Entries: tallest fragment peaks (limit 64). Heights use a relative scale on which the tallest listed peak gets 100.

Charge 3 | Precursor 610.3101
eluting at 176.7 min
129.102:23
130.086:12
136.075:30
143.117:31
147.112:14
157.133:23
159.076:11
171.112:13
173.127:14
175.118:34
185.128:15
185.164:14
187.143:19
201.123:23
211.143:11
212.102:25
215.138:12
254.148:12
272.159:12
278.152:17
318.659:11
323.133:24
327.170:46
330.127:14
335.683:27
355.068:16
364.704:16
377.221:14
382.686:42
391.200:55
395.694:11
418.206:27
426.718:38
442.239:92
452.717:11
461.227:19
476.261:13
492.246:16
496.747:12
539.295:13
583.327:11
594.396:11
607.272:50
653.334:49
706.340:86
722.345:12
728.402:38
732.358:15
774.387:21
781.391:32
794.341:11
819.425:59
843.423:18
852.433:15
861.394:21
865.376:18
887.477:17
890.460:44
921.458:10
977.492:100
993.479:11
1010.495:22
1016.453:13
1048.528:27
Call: GRLDPNQASALVDDVMK
ID confidence: firm
Modifications: none | Cleavages seen: 13 of 16
Identified fragments:
129.102:23 y(1)-H2O
130.086:12 y(1)-NH3
136.075:30 n/a
143.117:31 n/a
147.112:14 y(1)
157.133:23 int(AL-CO)
159.076:11 int(AS)
171.112:13 n/a
173.127:14 n/a
175.118:34 n/a
185.128:15 int(AL)
185.164:14 n/a
187.143:19 n/a
201.123:23 n/a
211.143:11 n/a
212.102:25 int(PN)
215.138:12 n/a
254.148:12 int(SAL-H2O)
272.159:12 int(SAL)
278.152:17 y(2)
318.659:11 b(6)-NH3++
323.133:24 n/a
327.170:46 b(6)++
330.127:14 int(VDD)
335.683:27 n/a
355.068:16 n/a
364.704:16 n/a
377.221:14 y(3)
382.686:42 b(7)-NH3++
391.200:55 b(7)++
395.694:11 n/a
418.206:27 b(8)-NH3++
426.718:38 b(8)++
442.239:92 b(4)
452.717:11 n/a
461.227:19 b(9)-H2O++
476.261:13 n/a
492.246:16 y(4)
496.747:12 b(10)-H2O++
539.295:13 b(5)
583.327:11 n/a
594.396:11 n/a
607.272:50 y(5)
653.334:49 b(6)
706.340:86 y(6)
722.345:12 n/a
728.402:38 n/a
732.358:15 n/a
774.387:21 n/a
781.391:32 b(7)
794.341:11 n/a
819.425:59 y(7)
843.423:18 n/a
852.433:15 b(8)
861.394:21 n/a
865.376:18 n/a
887.477:17 n/a
890.460:44 y(8)
921.458:10 n/a
977.492:100 y(9)
993.479:11 b(10)-NH3
1010.495:22 b(10)
1016.453:13 n/a
1048.528:27 y(10)

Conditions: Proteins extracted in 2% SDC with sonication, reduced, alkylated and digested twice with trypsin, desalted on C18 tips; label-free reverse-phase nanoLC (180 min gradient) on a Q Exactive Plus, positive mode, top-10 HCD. Experimental condition: organism: Synechococcus; treatment: cyanophage infection. Proteins were cut into peptides with trypsin. Fragmentation by HCD.